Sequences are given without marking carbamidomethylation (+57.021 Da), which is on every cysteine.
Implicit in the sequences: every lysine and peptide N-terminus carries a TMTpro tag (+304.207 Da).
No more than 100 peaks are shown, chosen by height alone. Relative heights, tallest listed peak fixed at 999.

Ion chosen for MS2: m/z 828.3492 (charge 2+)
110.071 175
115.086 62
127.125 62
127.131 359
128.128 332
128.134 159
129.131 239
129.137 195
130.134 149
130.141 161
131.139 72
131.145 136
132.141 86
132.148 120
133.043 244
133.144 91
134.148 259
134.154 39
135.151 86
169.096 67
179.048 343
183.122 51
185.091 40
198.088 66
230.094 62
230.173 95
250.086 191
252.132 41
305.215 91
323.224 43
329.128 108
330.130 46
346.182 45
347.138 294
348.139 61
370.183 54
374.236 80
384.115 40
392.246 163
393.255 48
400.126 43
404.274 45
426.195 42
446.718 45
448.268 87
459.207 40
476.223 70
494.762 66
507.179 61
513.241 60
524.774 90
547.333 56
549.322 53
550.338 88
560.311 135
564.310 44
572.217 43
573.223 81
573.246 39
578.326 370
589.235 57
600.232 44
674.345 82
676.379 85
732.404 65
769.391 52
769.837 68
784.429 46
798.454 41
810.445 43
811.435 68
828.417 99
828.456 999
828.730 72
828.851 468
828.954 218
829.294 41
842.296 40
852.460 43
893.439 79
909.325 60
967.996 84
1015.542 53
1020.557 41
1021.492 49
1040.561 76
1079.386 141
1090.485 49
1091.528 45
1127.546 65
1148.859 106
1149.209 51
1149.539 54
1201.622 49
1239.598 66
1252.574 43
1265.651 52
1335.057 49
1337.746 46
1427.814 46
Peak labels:
| m/z | ion |
|---|---|
| 127.125 | tag reporter |
| 127.131 | tag reporter |
| 128.128 | tag reporter |
| 128.134 | tag reporter |
| 129.131 | tag reporter |
| 129.137 | tag reporter |
| 130.134 | tag reporter |
| 130.141 | tag reporter |
| 131.139 | tag reporter |
| 131.145 | tag reporter |
| 132.141 | tag reporter |
| 132.148 | tag reporter |
| 133.043 | C(cam) immonium |
| 133.144 | tag reporter |
| 134.148 | tag reporter |
| 134.154 | tag reporter |
| 135.151 | tag reporter |
| 179.048 | y1 |
| 250.086 | y2 |
| 305.215 | tag ion |
| 329.128 | y3-H2O |
| 330.130 | y3-H2O M+1 |
| 347.138 | y3 |
| 348.139 | y3 M+1 |
| 392.246 | b1 |
| 550.338 | a2 |
| 560.311 | b2-H2O |
| 572.217 | internal-PGCQE |
| 578.326 | b2 |
| 732.404 | b4 |
| 1149.539 | b7 |
Candidates, best first:
1) SWPGCQECPAC (confidence 0.99)
Precursor error: -1.5 ppm; Bonds covered: 7 of 10; Species: Homo sapiens; Neutral mass: 1654.684 Da; Peptide ends: one end was not made by the enzyme

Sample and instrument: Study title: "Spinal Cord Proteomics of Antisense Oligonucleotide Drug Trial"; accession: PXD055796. The sample was taken from Homo sapiens. Sample details: run type: fraction series; material: spinal cord tissue; extract: high-pH reversed-phase peptide fraction; fraction: 60. Cleaved with trypsin. Instrument = Orbitrap Astral; fragmentation = HCD.